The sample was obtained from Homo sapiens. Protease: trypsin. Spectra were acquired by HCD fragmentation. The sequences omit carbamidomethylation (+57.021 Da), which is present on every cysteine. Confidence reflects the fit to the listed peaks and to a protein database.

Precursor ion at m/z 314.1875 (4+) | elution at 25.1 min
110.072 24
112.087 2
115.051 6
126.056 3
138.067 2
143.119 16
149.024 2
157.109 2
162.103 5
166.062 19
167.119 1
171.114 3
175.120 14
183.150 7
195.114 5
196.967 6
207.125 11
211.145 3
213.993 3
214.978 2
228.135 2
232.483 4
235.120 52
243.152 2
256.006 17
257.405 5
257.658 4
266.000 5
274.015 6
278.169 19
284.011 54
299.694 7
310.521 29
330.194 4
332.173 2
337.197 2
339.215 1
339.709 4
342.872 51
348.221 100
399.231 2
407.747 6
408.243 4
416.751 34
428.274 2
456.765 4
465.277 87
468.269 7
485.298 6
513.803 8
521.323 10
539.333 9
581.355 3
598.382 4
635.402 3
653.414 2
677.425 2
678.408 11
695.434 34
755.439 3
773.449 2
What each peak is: 175.120 -> y1, 428.274 -> y3, 485.298 -> y4, 243.152 -> y4++, 598.382 -> y5, 299.694 -> y5++, 695.434 -> y6, 348.221 -> y6++, 232.483 -> y6+++, 416.751 -> y7++, 278.169 -> y7+++, 465.277 -> y8++, 310.521 -> y8+++, 513.803 -> y9++, 342.872 -> y9+++, 257.405 -> y9++++, 115.051 -> b2, 228.135 -> b3, 157.109 -> y1-H2O, 468.269 -> y4-NH3, 581.355 -> y5-NH3, 678.408 -> y6-NH3, 339.709 -> y6-NH3++, 456.765 -> y8-NH3++, 143.119 -> int. GL-CO, 167.119 -> int. PP-CO, 171.114 -> int. GL, 183.150 -> int. LP-CO, 195.114 -> int. PP, 207.125 -> int. PH-CO, 211.145 -> int. LP, 235.120 -> int. PH, 332.173 -> int. PPH, 521.323 -> int. PLGPR, 110.072 -> Imm-H, 112.087 -> Imm-R-NH3, 257.658 -> y9++++ isotope
Ranking:
  GGLPPHPLGPRR: confident, 99%
Chemical formula: C56H92N20O13
Precursor error: +4.5 ppm
Order not shown by the fragments: P10-R11